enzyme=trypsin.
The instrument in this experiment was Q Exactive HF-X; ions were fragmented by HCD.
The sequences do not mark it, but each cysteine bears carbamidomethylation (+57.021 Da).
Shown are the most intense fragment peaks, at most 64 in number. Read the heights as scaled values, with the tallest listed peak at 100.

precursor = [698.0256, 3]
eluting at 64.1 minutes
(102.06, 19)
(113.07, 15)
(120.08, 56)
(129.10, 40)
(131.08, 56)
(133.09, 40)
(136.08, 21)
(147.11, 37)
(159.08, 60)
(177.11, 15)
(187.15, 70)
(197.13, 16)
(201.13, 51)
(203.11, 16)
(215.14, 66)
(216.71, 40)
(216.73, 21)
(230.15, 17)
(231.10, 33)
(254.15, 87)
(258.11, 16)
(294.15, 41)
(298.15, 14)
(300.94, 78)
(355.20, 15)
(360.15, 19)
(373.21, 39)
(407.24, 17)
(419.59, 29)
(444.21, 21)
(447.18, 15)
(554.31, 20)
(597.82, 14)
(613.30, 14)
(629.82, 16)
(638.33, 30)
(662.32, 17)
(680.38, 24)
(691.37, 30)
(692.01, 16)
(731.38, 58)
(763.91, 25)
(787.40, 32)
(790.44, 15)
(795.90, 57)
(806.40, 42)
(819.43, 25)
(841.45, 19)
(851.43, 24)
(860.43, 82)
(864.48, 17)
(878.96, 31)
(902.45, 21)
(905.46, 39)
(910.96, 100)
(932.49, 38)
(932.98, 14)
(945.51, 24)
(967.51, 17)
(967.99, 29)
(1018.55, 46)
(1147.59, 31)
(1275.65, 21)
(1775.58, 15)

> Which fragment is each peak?
- 147.11: y_1 +K
- 294.15: y_2 +M[Oxidation]
- 407.24: y_3 +I
- 554.31: y_4 +F
- 691.37: y_5 +H
- 806.40: y_6 +D
- 905.46: y_7 +V
- 1018.55: y_8 +I
- 1147.59: y_9 +E
- 1275.65: y_10 +Q
- 638.33: y_10^2+
- 731.38: y_12^2+ +SV
- 795.90: y_13^2+ +E
- 860.43: y_14^2+ +E
- 910.96: y_15^2+ +T
- 967.51: y_16^2+ +L
- 159.08: b_2 +GT
- 373.21: b_4 +LT
- 129.10: y_1-H2O
- 230.15: y_2-CH4SO
- 629.82: y_10-NH3^2+
- 787.40: y_13-NH3^2+
- 851.43: y_14-H2O^2+
- 878.96: y_15-CH4SO^2+
- 254.15: b_3-H2O
- 355.20: b_4-H2O
- 613.30: b_6-H2O
- 131.08: a_2
- 692.01: precursor-H2O^3+
- 187.15: internal TL-CO
- 197.13: internal TL-H2O
- 203.11: internal TE-CO
- 215.14: internal TL
- 231.10: internal TE
- 258.11: internal QE
- 444.21: internal ESVQ
- 447.18: internal TEES
- 102.06: imm. E
- 120.08: imm. F

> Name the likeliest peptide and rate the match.
#1 GTLTEESVQEIVDHFIM[Oxidation]K (high)

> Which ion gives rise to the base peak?
For m/z 910.96, the assignment is y_15^2+: the last 15 residues (TEESVQEIVDHFIMK), charge 2+.